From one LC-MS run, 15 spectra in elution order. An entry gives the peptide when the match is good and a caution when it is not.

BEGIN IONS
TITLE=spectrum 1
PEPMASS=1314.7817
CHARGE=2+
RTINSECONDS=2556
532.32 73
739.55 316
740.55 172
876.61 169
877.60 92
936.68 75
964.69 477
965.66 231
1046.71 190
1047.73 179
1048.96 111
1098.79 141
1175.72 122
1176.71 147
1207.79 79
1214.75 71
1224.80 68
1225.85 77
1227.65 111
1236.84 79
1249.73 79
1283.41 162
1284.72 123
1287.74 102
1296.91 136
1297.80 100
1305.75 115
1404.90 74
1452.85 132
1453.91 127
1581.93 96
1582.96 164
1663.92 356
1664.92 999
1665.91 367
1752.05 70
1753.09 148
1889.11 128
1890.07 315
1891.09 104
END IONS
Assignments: 964.69 b3 | 1663.92 y14 | 739.55 y6 | 965.66 b3 iso1 | 1046.71 y9 | 740.55 y6 iso1 | 876.61 y7 | 1452.85 b7 | 1889.11 b11 | 1453.91 b7 iso1 | 1175.72 y10 | 1287.74 y11-NH3 | 1581.93 b8 | 877.60 y7 iso1 | 1207.79 b5-NH3 | 936.68 a3 | 532.32 b2 | 1752.05 b10 | 1224.80 b5
Candidate peptides:
- (+304.21)-QVK(+304.21)PYVEEGLHPQIIIR isolated at M+1 | 0.75
- (+304.21)-QVK(+304.21)PYVEEGLHPQ(+0.98)IIIR | 0.20
Either deamidation, or the instrument picked a heavier isotope.
From protein: T-complex protein 1 subunit eta (CCT7, Q99832)

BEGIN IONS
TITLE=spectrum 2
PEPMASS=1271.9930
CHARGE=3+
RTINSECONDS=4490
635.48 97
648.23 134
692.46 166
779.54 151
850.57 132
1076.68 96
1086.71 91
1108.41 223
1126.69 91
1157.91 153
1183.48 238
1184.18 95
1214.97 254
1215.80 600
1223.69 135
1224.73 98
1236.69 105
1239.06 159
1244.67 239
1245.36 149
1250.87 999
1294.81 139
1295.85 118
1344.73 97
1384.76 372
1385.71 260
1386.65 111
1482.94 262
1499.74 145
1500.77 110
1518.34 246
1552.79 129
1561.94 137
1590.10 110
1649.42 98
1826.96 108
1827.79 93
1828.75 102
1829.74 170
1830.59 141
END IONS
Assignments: 1482.94 b25 2+ | 1385.71 y11 | 1518.34 b26 2+ | 1108.41 b18 2+ | 692.46 y4 | 1157.91 b19 2+ | 779.54 y5 | 1294.81 b10 | 1561.94 b27 2+ | 1223.69 b9 | 648.23 b10 2+ | 850.57 y6 | 1552.79 b27-H2O 2+ | 1295.85 b10 iso1 | 1386.65 y11 iso1 | 1500.77 y12 | 1224.73 b9 iso1 | 1649.42 y29 2+ | 635.48 y3 | 1344.73 b23 2+ | 1126.69 y8 | 1086.71 b8
Candidate peptides:
- (+304.21)-LVSQTGPVHAPIFTM(+15.99)SVEVDGN(+0.98)SFEASGPSK(+304.21) | 0.45
- (+304.21)-LVSQ(+0.98)TGPVHAPIFTM(+15.99)SVEVDGNSFEASGPSK(+304.21) | 0.10
- (+304.21)-LVSQTGPVHAPIFTM(+15.99)SVEVDGNSFEASGPSK(+304.21) isolated at M+1 | 0.05

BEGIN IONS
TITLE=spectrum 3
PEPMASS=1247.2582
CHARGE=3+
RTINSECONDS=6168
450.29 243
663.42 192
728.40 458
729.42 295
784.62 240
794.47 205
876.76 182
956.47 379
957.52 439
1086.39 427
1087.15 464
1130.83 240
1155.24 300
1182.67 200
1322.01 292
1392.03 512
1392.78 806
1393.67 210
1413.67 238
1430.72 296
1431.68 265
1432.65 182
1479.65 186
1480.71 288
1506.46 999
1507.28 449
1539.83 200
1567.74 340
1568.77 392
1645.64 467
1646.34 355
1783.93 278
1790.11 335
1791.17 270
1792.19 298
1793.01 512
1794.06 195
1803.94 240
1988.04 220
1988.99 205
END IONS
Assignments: 1392.78 y11 | 1392.03 b24 2+ | 728.40 y5 | 957.52 b6 | 1086.39 y19 2+ | 1568.77 b12 iso1 | 956.47 y7 | 1567.74 b12 | 1430.72 b11 | 1431.68 b11 iso1 | 450.29 y3 | 784.62 b12 2+ | 1413.67 b11-NH3 | 1393.67 y11 iso1 | 794.47 b5 | 1182.67 b9-H2O | 1539.83 a12 | 663.42 b4 | 1479.65 y12 | 876.76 b14 2+
Candidate peptides:
- (+304.21)-SAAEMYGSVTEHPSPSPLLSSSFDLDYDFQR isolated at M+2 | 0.85
Modified residues: a TMTpro tag on the N-terminus
Explained intensity: 48%
Cleavages seen: 11 of 30
From protein: Heterogeneous nuclear ribonucleoproteins C1/C2 (HNRNPC, P07910)

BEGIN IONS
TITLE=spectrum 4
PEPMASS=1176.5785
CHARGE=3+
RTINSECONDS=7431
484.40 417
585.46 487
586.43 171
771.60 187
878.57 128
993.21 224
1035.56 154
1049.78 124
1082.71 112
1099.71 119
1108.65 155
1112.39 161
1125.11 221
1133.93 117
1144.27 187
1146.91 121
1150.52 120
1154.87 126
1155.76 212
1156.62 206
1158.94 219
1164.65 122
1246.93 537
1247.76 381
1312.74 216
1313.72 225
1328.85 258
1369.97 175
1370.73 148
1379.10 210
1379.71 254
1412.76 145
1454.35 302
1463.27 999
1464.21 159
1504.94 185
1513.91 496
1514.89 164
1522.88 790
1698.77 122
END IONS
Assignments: 1463.27 b23-H2O 2+ | 1522.88 b24 2+ | 1246.93 b19 2+ | 1513.91 b24-H2O 2+ | 585.46 y5 | 484.40 y4 | 1328.85 b20 2+ | 1312.74 y11 | 1379.10 b21 2+ | 771.60 y7 | 586.43 y5 iso1 | 1108.65 b17 2+ | 1035.56 y9 | 878.57 b5 | 1698.77 b12 | 1099.71 b17-H2O 2+
Candidate peptides:
- (+304.21)-NQAFIEM(+15.99)NTEEAAN(+0.98)TMVNYYTSVTPVLR | 0.25
- (+304.21)-NQAFIEM(+15.99)N(+0.98)TEEAANTMVNYYTSVTPVLR | 0.20
- (+304.21)-NQAFIEM(+15.99)NTEEAANTMVN(+0.98)YYTSVTPVLR | 0.20
- (+304.21)-N(+0.98)QAFIEM(+15.99)NTEEAANTMVNYYTSVTPVLR | 0.05
The site of the modification is ambiguous.

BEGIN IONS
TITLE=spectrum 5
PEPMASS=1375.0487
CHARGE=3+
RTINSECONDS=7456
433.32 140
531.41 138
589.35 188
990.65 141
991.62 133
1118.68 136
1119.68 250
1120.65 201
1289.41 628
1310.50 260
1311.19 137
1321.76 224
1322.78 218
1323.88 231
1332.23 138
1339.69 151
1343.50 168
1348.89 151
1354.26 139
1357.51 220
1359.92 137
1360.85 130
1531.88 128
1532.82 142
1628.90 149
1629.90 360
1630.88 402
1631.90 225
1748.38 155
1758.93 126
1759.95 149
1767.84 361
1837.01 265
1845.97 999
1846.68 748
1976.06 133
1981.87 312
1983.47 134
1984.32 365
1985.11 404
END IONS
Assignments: 589.35 y5 | 1339.69 y12 | 433.32 b1 | 1531.88 y28 2+
Candidate peptides:
- (+304.21)-QPVTVTELVDSGILRPSTVNELESGQISYDEVGER isolated at M+2 | 0.55

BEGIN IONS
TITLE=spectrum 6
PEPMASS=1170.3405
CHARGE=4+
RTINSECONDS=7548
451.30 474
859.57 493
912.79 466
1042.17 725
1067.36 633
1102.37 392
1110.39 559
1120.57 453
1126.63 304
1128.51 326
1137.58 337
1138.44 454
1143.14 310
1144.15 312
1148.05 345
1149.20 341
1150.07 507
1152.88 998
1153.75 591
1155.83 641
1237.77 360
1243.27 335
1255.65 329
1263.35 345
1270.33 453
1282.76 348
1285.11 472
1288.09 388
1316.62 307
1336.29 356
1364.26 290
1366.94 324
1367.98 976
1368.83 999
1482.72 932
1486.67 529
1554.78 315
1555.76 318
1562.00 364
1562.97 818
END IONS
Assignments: 451.30 y1 | 1562.00 y25 2+ | 1137.58 b8 | 1555.76 b12 iso1 | 1554.78 b12
Candidate peptides:
- (+304.21)-LQSGQFGDVGFNPYEPAVDFFSGDVM(+15.99)IHPVTNRPADK(+304.21) isolated at M+2 | 0.60
- (+304.21)-LQSGQFGDVGFNPYEPAVDFFSGDVMIH(+15.99)PVTNRPADK(+304.21) isolated at M+2 | 0.15
- (+304.21)-LQSGQFGDVGFN(+0.98)PYEPAVDFFSGDVM(+15.99)IHPVTNRPADK(+304.21) isolated at M+1 | 0.10
From protein: Ribosome biogenesis protein BOP1 (BOP1, Q14137)

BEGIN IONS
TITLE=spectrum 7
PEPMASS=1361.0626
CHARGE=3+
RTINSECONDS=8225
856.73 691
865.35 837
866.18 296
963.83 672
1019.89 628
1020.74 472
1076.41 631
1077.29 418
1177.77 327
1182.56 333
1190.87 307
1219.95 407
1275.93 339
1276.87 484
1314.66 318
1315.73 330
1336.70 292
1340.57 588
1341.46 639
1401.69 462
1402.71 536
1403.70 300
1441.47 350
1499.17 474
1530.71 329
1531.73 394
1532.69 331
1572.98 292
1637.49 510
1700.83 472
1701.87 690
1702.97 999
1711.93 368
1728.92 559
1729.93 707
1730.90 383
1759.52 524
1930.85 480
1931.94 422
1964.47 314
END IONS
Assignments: 1729.93 b10 | 963.83 b12 2+ | 1076.41 b14 2+ | 1340.57 b19 2+ | 1499.17 b22 2+ | 1700.83 y12 | 1401.69 y9 | 1219.95 b17 2+ | 1730.90 b10 iso1 | 1711.93 b10-H2O | 1441.47 b21 2+ | 1315.73 y8 iso1 | 1530.71 y10 | 1314.66 y8
Candidate peptides:
- (+304.21)-GK(+304.21)EDLQTN(+0.98)SFPVLLTQGLESNDFEMLNK(+304.21) | 0.40
- (+304.21)-GK(+304.21)EDLQ(+0.98)TNSFPVLLTQGLESNDFEMLNK(+304.21) | 0.30
- (+304.21)-GK(+304.21)EDLQTNSFPVLLTQGLESNDFEMLNK(+304.21) isolated at M+1 | 0.05

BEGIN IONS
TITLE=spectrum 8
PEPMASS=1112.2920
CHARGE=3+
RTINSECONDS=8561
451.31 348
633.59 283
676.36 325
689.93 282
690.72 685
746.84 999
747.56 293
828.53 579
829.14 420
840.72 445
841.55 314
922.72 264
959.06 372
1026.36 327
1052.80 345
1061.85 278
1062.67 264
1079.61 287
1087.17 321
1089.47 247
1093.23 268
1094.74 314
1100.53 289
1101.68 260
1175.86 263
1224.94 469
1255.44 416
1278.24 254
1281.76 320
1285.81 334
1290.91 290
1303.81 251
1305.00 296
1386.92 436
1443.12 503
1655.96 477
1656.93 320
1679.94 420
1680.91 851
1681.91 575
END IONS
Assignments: 746.84 b11 2+ | 690.72 b10 2+ | 828.53 b12 2+ | 1443.12 b23 2+ | 1655.96 b12 | 840.72 y12 2+ | 1679.94 y12 | 451.31 y1 | 1052.80 b17-H2O 2+ | 1026.36 b16 2+ | 1656.93 b12 iso1 | 1305.00 b21 2+ | 1100.53 y6 | 1061.85 b17 2+ | 1175.86 b19 2+
Candidate peptides:
- (+304.21)-Q(+0.98)VEHPLLSGLLYPGLQALDEEYLK(+304.21) | 0.40
- (+304.21)-QVEHPLLSGLLYPGLQ(+0.98)ALDEEYLK(+304.21) | 0.10
The site of the modification is ambiguous.

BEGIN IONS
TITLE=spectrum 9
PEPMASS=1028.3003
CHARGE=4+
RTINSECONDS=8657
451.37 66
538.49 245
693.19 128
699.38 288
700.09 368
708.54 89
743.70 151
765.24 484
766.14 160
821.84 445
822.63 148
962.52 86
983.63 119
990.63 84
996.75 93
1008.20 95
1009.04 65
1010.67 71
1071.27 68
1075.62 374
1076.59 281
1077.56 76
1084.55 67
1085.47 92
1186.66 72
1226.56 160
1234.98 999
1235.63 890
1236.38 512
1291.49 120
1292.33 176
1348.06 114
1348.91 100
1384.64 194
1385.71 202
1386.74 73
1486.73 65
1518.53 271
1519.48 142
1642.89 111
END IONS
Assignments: 1234.98 y24 2+ | 765.24 b13 2+ | 821.84 b14 2+ | 1075.62 b8 | 1076.59 b8 iso1 | 538.49 b8 2+ | 1385.71 y13 iso1 | 1384.64 y13 | 1226.56 b10-NH3 | 743.70 y14 2+ | 693.19 y13 2+ | 1291.49 y25 2+ | 1348.06 y26 2+ | 1085.47 b19 2+ | 708.54 b12 2+ | 962.52 b7 | 990.63 y9 | 1186.66 y11 | 1010.67 y20-H2O 2+
Candidate peptides:
- (+304.21)-AMQAAGQIPATALLPTMTPDGLAVTPTPVPVVGSQM(+15.99)TR isolated at M+1 | 0.50

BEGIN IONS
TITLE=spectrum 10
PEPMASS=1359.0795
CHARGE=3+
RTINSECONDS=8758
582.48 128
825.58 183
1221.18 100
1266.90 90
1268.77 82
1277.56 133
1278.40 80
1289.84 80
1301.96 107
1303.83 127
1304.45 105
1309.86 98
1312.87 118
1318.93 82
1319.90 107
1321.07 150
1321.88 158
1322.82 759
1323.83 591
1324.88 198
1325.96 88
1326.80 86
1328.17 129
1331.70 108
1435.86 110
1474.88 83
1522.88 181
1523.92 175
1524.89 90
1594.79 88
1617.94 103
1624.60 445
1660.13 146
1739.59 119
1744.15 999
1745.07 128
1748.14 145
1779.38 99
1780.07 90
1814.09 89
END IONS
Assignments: 1322.82 y10 | 1323.83 y10 iso1 | 825.58 y5 | 1522.88 y12 | 1523.92 y12 iso1 | 1321.07 b26 2+ or y36 3+ | 1277.56 b25 2+ | 582.48 y2 | 1435.86 y11 | 1779.38 y32 2+ | 1474.88 b15
Candidate peptides:
- NSFGLAPAAPLQVHAPLSPNQTVEISLPLSTVGSVMK(+304.21) | 0.60

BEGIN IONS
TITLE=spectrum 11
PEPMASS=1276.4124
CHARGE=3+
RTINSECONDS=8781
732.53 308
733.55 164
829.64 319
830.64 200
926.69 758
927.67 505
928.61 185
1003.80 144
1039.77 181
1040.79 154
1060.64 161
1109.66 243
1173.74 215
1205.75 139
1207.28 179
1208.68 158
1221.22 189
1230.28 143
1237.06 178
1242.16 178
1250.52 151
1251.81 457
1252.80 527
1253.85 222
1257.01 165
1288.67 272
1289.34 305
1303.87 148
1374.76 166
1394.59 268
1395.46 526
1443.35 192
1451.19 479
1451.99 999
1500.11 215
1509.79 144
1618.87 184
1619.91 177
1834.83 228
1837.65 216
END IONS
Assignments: 926.69 y6 | 927.67 y6 iso1 | 1451.19 b23 2+ | 1251.81 y9 | 829.64 y5 | 732.53 y4 | 1288.67 b20 2+ | 1500.11 b24 2+ | 830.64 y5 iso1 | 1039.77 y7 | 1374.76 b11 | 733.55 y4 iso1 | 1303.87 b10
Candidate peptides:
- (+304.21)-LQ(+0.98)AAATLTEVANGIESLGVK(+304.21)PDLPPPPSK(+304.21) | 0.25
- (+304.21)-LQAAATLTEVAN(+0.98)GIESLGVK(+304.21)PDLPPPPSK(+304.21) | 0.15
- (+304.21)-LQAAATLTEVANGIESLGVK(+304.21)PDLPPPPSK(+304.21) isolated at M+1 | 0.10

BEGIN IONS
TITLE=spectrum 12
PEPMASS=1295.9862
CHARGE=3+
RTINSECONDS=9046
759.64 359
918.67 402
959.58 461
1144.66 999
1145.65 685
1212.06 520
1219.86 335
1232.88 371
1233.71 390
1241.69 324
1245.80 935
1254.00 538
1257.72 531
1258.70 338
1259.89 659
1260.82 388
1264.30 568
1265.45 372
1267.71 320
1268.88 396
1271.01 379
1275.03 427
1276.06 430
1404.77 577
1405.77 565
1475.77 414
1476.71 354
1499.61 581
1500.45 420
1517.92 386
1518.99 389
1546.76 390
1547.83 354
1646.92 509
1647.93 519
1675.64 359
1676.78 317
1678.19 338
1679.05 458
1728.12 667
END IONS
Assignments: 1145.65 y10 | 1728.12 b31 2+ | 1405.77 y12 | 959.58 y8 | 918.67 b7 | 1518.99 b13 iso1 | 1517.92 b13 | 1547.83 y14 | 1258.70 y11 | 1219.86 b10
Candidate peptides:
- (+304.21)-ASGATILSTLANLEGEETFEAAM(+15.99)LGQ(+0.98)AEEVVQER | 0.45
- (+304.21)-ASGATILSTLAN(+0.98)LEGEETFEAAM(+15.99)LGQAEEVVQER | 0.20
- (+304.21)-ASGATILSTLANLEGEETFEAAM(+15.99)LGQAEEVVQER isolated at M+1 | 0.15

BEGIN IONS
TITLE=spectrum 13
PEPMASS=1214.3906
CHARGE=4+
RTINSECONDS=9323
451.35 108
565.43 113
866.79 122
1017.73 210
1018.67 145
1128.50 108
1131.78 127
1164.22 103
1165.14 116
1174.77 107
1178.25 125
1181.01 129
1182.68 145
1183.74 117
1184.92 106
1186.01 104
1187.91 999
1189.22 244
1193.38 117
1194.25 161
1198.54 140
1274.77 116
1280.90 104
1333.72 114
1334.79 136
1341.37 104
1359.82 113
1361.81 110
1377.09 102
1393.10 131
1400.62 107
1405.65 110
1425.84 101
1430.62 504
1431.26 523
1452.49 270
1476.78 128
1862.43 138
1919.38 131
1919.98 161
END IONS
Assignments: 1017.73 y6 | 1018.67 y6 iso1 | 1862.43 y32 2+ | 1131.78 y7 | 1359.82 y9 or b24 2+ | 565.43 y2 | 451.35 y1
Candidate peptides:
- (+304.21)-DLIADSNPM(+15.99)VVANAVAALSEISESHPNSNLLDLNPQNINK(+304.21) isolated at M+2 | 0.20
- (+304.21)-DLIADSNPM(+15.99)VVANAVAALSEISESHPNSN(+0.98)LLDLNPQNINK(+304.21) isolated at M+1 | 0.10
- (+304.21)-DLIADSNPM(+15.99)VVANAVAALSEISESHPN(+0.98)SNLLDLNPQNINK(+304.21) isolated at M+1 | 0.10
- (+304.21)-DLIADSN(+0.98)PM(+15.99)VVANAVAALSEISESHPNSNLLDLNPQNINK(+304.21) isolated at M+1 | 0.05
Either deamidation, or the instrument picked a heavier isotope.

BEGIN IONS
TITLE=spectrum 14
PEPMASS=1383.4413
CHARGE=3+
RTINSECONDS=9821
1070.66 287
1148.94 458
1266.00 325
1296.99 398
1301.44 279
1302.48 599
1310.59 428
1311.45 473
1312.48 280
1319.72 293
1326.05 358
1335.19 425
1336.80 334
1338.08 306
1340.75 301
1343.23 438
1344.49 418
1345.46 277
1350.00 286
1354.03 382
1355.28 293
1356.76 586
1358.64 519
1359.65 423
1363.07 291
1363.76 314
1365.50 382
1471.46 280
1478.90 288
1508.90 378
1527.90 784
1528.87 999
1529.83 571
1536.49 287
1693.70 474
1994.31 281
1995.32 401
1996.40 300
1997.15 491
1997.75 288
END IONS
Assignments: 1527.90 y14 | 1358.64 b21 2+ or b11 | 1693.70 b27 2+ | 1310.59 b20 2+ | 1344.49 y22 2+ | 1340.75 b11-H2O | 1350.00 b21-H2O 2+
Candidate peptides:
- (+304.21)-SLTGVVNAQALTSAFSPHTK(+304.21)PWIGLAEALGTLMR isolated at M+2 | 0.45
- (+304.21)-SLTGVVN(+0.98)AQALTSAFSPHTK(+304.21)PWIGLAEALGTLMR isolated at M+1 | 0.10
Either deamidation, or the instrument picked a heavier isotope.

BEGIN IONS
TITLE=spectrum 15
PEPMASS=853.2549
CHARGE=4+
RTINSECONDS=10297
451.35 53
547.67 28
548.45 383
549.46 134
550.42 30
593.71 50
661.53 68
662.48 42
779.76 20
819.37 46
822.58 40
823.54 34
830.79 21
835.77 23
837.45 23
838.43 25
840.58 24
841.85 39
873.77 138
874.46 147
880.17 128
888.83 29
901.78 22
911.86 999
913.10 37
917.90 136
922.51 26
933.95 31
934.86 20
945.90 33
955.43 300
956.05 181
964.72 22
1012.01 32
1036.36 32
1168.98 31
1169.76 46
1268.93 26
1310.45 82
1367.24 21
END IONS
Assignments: 548.45 y2 | 956.05 y23 3+ | 917.90 y22 3+ | 549.46 y2 iso1 | 661.53 y3 | 451.35 y1 | 1169.76 y18 2+ | 822.58 b13 2+
Candidate peptides:
- (+304.21)-ALGLGVEQLP(+15.99)VVFEDVVLHQATILPK(+304.21) | 0.20
- (+304.21)-MTGAIRK(+304.21)QLAAFLEGFYEIIPK(+304.21) isolated at M+1 | 0.10
- (+304.21)-ALGLGVEQLPVVFEDVVLH(+15.99)QATILPK(+304.21) | 0.10

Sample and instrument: The sample originates from Homo sapiens. HEK293T cells were subjected to Torin1 treatment or withdrawal of single amino acids, and newly synthesized proteins were labelled with azidohomoalanine, enriched on streptavidin and quantified by TMTpro 16plex. Recorded for this sample: strain: HEK293T; material: cultured cells; extract: AHA-labelled newly synthesized proteins, streptavidin enrichment. Protease: trypsin. Fragmentation was carried out by CID, with Orbitrap Fusion Lumos as the instrument. The fragment scans are low resolution (about ±0.5 m/z).